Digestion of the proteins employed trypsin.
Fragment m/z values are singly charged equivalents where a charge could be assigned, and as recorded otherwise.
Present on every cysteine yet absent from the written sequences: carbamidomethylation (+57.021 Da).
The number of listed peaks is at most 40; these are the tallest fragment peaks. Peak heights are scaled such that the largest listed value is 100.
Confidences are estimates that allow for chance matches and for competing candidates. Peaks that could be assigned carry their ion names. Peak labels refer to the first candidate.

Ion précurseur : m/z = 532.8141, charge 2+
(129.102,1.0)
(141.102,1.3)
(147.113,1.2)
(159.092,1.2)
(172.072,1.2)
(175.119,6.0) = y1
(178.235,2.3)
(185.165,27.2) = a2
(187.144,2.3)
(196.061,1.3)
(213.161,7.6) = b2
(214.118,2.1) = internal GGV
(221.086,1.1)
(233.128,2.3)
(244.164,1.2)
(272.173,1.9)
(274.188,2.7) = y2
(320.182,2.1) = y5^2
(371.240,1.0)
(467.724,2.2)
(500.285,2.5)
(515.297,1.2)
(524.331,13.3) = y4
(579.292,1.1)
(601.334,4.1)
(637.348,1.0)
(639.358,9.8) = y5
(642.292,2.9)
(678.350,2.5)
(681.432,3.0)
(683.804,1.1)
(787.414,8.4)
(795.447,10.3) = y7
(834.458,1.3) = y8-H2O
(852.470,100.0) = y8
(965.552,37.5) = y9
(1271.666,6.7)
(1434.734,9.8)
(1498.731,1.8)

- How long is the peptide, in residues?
  Residues: 10.

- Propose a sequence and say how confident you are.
  VLGGVDHIVR (very high)

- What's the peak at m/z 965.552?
  m/z 965.552: y9, the last 9 residues (LGGVDHIVR), charge 1+.

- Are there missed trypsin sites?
  Zero.